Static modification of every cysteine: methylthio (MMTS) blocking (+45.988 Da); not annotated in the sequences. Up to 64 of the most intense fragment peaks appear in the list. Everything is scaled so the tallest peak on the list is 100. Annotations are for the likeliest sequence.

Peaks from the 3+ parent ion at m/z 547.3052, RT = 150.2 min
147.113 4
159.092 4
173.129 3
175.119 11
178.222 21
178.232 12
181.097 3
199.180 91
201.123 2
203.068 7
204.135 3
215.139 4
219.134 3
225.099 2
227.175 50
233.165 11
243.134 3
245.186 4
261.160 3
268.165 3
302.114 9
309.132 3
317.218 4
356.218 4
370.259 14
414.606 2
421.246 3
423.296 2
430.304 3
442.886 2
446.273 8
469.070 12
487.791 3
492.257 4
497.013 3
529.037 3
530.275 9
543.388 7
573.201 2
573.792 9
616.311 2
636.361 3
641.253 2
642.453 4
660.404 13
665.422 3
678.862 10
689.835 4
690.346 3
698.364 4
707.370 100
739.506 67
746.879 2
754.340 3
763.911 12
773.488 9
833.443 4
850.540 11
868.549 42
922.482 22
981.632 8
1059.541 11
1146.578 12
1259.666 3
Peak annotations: 175.119: y1 | 446.273: y4 | 660.404: y6 | 773.488: y7 | 922.482: y8 | 1059.541: y9 | 530.275: y9^2 | 1146.578: y10 | 573.792: y10^2 | 1259.666: y11 | 678.862: y12^2 | 707.370: y13^2 | 763.911: y14^2 | 227.175: b2 | 698.364: y13-H2O^2 | 199.180: a2 | 173.129: LS-CO internal | 201.123: LS internal | 215.139: LT internal | 225.099: SH internal | 268.165: IGP internal
Candidate: LIGPLSHCILTSALR [high, 99%]
Modifications: only the fixed ones
Formula: C72H126N20O19S2
Theoretical neutral mass: 1638.8950 Da
Error: -0.7 ppm
Explained intensity: 55%
Backbone bonds with an ion: 11 of 14
Protein match: Processing of 1, ribonuclease P/MRP family, (S. cerevisiae) (Pop1, Q8K205)
Position in protein: 434-448
Taxon: Mus musculus
Order not fixed by the main ion series: L10-T11, S12-L14
Further peaks fit a co-eluting peptide: LLEPVLLLGK (2+, m/z 547.86): 147.113: y1 | 204.135: y2 | 317.218: y3 | 356.218: b3 | 430.304: y4 | 543.388: y5 | 642.453: y6 | 665.422: b6 | 739.506: y7 | 868.549: y8 | 981.632: y9

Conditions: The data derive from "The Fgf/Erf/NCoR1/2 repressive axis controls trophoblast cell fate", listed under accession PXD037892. Organism(s): Mus musculus. Experimental condition: strain: TSGFP trophoblast stem cell line; material: trophoblast stem cells; genotype: Tbl1x-3xFlag overexpression; treatment: PD0325901; dose: 3 µM; extract: anti-FLAG co-immunoprecipitation of nuclear extract, on-bead digest; method: Orbitrap Fusion Lumos. The peptides result from digestion with trypsin. Fragmentation was carried out by HCD.